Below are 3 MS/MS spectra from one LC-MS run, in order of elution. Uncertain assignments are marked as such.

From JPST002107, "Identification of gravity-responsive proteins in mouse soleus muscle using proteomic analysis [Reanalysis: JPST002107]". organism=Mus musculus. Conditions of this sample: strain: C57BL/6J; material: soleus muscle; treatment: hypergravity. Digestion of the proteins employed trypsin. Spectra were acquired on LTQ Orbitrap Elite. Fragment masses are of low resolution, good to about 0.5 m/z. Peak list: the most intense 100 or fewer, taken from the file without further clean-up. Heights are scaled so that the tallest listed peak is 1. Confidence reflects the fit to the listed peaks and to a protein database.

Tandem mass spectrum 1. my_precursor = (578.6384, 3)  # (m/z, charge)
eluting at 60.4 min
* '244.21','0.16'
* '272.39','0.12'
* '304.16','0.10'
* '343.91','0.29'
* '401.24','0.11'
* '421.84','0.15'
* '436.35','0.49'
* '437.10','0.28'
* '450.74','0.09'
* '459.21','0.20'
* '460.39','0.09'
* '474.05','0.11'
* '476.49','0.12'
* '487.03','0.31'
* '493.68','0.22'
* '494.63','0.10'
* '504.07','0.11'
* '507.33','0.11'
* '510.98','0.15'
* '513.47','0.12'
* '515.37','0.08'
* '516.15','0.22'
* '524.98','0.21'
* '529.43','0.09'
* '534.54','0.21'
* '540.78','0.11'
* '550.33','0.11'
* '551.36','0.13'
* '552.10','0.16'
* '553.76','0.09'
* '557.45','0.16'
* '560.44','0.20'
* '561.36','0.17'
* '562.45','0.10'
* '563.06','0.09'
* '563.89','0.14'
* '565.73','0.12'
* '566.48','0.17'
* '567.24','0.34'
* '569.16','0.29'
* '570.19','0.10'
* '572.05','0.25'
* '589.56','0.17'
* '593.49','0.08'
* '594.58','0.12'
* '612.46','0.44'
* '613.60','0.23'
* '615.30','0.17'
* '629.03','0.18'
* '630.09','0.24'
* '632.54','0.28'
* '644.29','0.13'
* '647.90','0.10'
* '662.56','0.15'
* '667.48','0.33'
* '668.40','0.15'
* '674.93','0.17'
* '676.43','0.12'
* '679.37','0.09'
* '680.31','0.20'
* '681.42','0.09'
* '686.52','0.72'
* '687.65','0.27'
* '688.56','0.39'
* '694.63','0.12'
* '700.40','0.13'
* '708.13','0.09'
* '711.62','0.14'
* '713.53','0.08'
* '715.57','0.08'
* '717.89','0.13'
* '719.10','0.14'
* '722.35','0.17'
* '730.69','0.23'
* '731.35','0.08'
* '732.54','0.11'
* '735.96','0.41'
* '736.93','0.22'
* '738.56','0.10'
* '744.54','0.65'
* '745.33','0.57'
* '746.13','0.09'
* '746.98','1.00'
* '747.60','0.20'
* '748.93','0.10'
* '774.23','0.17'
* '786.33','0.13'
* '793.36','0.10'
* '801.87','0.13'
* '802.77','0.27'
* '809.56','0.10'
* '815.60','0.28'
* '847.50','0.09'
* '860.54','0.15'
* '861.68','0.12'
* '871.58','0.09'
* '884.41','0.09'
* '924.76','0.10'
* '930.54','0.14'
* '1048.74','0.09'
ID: unidentified

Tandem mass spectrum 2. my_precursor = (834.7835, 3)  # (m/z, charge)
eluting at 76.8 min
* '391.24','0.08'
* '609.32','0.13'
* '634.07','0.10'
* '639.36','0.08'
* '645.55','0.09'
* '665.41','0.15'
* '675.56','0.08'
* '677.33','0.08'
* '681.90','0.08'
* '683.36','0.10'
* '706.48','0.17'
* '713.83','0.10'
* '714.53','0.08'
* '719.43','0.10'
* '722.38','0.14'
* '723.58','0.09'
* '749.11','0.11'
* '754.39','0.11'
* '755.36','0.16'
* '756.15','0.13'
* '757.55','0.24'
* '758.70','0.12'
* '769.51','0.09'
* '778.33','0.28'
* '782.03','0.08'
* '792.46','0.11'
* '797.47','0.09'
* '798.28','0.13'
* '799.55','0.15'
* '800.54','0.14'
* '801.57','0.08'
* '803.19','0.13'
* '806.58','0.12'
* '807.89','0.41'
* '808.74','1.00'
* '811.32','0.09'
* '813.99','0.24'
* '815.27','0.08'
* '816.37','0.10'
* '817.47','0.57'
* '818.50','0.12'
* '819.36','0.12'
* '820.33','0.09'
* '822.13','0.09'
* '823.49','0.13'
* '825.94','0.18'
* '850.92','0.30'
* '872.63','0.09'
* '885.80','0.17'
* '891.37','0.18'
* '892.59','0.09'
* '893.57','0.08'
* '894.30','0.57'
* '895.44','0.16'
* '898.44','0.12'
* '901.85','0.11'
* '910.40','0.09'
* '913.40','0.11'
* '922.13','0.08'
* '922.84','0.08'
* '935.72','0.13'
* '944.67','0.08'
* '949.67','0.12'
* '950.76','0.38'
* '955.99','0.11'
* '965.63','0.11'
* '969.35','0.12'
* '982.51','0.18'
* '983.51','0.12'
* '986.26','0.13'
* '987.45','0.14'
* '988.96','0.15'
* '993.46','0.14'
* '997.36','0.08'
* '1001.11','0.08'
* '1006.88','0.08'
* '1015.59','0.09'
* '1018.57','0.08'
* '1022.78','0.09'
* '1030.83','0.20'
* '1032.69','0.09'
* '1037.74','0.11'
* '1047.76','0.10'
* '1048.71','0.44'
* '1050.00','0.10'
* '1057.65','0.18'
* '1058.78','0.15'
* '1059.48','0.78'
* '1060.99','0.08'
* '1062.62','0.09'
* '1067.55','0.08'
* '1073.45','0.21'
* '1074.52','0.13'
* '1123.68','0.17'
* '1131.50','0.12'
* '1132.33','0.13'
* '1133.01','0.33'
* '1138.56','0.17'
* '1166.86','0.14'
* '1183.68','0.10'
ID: GIAFEDVRVPK[Carbamidomethyl]ENVLIGEGAGFK (very weak) / GIAFEDVRVPKE[Carbamidomethyl]NVLIGEGAGFK (very weak) / GIAFEDVRVPKENVLIGE[Carbamidomethyl]GAGFK (very weak)
These differ only in where the modification sits.
Ions assigned (best match):
ion	m/z
y19-H2O(2+)	1048.71
y15(2+)	807.89
y8	778.33
y19(2+)	1057.65
y9	891.37
y7	665.41
b9	987.45
y21(2+)	1166.86
y17(2+)	935.72
b14(2+)	806.58

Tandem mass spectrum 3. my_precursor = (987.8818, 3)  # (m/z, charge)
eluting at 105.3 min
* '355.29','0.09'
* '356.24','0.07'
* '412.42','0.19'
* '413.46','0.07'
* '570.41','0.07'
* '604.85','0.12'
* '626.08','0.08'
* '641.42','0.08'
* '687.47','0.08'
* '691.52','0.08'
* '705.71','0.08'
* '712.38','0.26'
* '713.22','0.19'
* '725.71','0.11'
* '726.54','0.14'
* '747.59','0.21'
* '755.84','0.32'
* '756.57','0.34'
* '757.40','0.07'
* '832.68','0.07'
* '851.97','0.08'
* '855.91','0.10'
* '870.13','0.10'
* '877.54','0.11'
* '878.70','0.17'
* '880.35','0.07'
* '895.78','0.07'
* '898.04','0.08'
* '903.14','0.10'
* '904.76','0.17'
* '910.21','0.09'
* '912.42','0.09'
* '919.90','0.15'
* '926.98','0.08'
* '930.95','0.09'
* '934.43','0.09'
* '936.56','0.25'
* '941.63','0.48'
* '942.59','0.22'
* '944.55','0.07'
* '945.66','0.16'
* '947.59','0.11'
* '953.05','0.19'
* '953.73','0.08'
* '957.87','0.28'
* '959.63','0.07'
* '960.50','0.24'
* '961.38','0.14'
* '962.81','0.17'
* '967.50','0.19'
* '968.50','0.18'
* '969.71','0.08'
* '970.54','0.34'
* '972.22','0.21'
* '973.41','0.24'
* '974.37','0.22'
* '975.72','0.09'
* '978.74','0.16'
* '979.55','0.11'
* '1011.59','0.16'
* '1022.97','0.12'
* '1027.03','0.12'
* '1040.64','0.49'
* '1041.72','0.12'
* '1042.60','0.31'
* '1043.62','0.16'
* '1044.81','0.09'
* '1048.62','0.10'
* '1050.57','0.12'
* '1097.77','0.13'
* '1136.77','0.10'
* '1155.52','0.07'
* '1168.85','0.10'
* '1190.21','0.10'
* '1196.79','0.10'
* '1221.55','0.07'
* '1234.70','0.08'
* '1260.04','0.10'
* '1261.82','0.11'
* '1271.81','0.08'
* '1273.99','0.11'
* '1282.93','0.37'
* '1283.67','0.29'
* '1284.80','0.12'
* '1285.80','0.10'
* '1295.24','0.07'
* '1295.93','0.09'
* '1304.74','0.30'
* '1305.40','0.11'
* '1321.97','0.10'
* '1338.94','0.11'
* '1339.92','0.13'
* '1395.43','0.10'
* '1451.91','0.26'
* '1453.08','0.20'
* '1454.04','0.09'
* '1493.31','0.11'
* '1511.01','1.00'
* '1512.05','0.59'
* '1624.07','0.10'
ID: [Carbamyl]-VLVAQHDAYKGLLPEELTPLILETQK (very weak)
Ions assigned:
ion	m/z
y13	1511.01
y13 13C	1512.05
b9	1040.64
y8	941.63
y13(2+)	755.84
y9	1042.60
b13	1451.91
y8 13C	942.59
b13 13C	1453.08
y9 13C	1043.62
b13(2+)	726.54
b9 13C	1041.72
b12	1338.94
b8	877.54
y14	1624.07
b10	1168.85
b3	355.29
b6	691.52
y23-H2O(2+)	1295.24